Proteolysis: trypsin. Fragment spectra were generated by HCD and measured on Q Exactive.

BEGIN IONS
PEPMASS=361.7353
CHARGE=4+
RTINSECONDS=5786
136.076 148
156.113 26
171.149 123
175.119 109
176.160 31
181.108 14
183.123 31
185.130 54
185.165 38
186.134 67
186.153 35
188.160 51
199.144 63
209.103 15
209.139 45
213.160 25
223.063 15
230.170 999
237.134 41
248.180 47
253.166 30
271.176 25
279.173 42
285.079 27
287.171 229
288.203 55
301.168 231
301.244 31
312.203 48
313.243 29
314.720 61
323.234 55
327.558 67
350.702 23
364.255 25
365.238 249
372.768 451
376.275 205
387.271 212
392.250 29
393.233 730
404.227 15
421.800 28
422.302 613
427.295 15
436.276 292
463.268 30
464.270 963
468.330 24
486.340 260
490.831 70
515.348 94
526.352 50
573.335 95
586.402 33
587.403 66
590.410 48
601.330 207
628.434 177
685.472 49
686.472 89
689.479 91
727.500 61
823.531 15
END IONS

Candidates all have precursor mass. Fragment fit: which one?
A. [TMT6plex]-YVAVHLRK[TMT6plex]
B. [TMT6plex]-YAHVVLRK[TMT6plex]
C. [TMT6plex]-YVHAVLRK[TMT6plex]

B, sequence [TMT6plex]-YAHVVLRK[TMT6plex]. Compare the matched b and y ions: 4 for A, 12 for B and 6 for C.

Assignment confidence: 0.99
Peak identities: cleaved tag 230.170 | b2 464.270 | b1 393.233 | y5 2+ 422.302 | y4 2+ 372.768 | a2 436.276 | a1 365.238 | b3 2+ 301.168 | b3 601.330 | y1 376.275 | y3-NH3 628.434 | immonium Y 136.076 | internal VV-CO 171.149 | a3 573.335 | y2-NH3 515.348 | y6 2+ 490.831 | y6 3+ 327.558 | internal VV 199.144 | y3-NH3 2+ 314.720 | y4-NH3 727.500 | y3 2+ 323.234 | y7 2+ 526.352 | internal HV-CO 209.139 | internal HV 237.134 | internal VL-CO 185.165 | internal VL 213.160 | y4-NH3 2+ 364.255 | internal VVLR 468.330 | b4 2+ 350.702 | internal AH 209.103 | internal AH-CO 181.108